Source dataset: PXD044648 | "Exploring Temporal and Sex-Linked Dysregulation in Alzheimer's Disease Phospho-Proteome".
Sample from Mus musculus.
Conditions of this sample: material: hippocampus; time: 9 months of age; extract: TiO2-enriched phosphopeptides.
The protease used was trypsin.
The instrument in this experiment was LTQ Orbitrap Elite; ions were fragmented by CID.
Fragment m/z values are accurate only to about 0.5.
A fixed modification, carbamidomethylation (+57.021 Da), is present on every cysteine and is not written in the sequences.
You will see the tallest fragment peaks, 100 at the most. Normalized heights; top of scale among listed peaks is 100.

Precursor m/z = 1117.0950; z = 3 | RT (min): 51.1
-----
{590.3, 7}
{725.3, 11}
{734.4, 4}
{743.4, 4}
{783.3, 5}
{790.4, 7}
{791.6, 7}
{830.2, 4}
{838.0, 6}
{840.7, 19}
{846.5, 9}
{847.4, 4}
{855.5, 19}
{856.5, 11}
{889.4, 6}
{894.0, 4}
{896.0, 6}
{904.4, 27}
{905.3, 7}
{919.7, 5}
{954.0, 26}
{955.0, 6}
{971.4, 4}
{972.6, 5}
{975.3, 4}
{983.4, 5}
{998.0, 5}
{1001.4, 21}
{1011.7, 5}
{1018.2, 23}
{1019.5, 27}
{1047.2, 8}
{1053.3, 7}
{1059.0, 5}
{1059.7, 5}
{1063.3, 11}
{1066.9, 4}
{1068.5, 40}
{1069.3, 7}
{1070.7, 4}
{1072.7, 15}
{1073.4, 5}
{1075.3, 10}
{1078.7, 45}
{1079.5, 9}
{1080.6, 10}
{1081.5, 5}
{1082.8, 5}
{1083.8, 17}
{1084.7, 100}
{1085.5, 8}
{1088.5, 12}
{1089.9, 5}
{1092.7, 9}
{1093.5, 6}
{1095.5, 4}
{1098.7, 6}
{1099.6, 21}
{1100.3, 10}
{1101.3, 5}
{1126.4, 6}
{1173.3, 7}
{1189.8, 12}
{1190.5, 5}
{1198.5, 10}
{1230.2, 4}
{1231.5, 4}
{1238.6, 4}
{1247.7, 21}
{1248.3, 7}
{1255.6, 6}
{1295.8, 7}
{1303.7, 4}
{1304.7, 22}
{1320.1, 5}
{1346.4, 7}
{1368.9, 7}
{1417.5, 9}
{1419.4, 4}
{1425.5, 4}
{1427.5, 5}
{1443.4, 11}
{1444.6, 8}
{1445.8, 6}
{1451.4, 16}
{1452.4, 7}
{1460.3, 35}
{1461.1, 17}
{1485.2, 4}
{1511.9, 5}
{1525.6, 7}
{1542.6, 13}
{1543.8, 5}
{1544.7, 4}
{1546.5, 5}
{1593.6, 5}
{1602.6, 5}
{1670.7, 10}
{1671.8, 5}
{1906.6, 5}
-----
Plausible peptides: {"AEETPSQLDQDTQVQDM[Oxidation]DEGS[Phospho]DDEEEGQK": "99%"}
Calculated mass: 3348.2621 Da
Error: +0.3 ppm
Explained intensity: 48%
Bond coverage: 11 of 28
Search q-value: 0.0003
Neutral mass: 3348.263 Da
Order not shown by the fragments: A1-T4, P5-Q7, T12-Q13, D16-M17, D18-E24, E25-K29
What each peak is: 590.3 [y5]; 725.3 [b7-18]; 743.4 [b7]; 840.7 [y14^2+]; 855.5 [y15-98^2+]; 904.4 [y15^2+]; 954.0 [y16^2+]; 971.4 [b9]; 1018.2 [y17^2+ or y9-98]; 1019.5 [y18-98^2+]; 1068.5 [y18^2+]; 1075.3 [y10-98]; 1084.7 [parent-98^3+]; 1099.6 [b10]; 1189.8 [y20^2+]; 1198.5 [y21-98^2+]; 1247.7 [y21^2+]; 1417.5 [y12]; 1443.4 [b13]; 1451.4 [y25-18^2+ or y25-17^2+]; 1460.3 [y25^2+]; 1542.6 [b14]; 1543.8 [b14 isotope]; 1546.5 [y13-18]; 1670.7 [b15]; 1671.8 [b15 isotope]; 1906.6 [y16]